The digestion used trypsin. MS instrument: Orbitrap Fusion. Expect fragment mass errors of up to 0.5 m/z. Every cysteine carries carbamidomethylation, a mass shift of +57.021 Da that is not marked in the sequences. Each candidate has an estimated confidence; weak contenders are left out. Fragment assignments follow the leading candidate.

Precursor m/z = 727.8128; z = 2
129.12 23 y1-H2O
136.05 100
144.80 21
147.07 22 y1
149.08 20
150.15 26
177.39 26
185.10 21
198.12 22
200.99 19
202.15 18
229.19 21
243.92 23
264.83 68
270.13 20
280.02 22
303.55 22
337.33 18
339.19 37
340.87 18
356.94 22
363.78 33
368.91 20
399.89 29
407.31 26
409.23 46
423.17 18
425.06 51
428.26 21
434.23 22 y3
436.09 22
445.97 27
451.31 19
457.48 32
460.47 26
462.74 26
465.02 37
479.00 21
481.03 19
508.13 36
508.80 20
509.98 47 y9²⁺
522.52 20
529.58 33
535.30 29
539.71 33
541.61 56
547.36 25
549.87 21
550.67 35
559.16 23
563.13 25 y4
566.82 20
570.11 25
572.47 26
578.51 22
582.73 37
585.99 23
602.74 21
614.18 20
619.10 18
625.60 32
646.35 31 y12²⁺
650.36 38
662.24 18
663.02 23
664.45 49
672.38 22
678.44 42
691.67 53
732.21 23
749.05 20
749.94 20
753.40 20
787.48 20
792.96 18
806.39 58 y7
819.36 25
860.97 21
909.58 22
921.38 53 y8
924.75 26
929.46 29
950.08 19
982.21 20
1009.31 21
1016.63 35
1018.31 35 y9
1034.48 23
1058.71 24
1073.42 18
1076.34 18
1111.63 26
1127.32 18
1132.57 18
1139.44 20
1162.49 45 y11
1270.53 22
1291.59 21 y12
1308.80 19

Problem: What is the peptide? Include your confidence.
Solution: YESGPDGGEEMRK, firm

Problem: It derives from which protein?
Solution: Isoform B of Kinesin light chain 1 (Klc1, P37285-3), residues 532 to 544.

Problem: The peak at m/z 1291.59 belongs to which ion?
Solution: m/z 1291.59 is identified as y12, representing the last 12 residues (ESGPDGGEEMRK), charge 1+.

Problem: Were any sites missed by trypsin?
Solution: Missed sites: 1, after R12.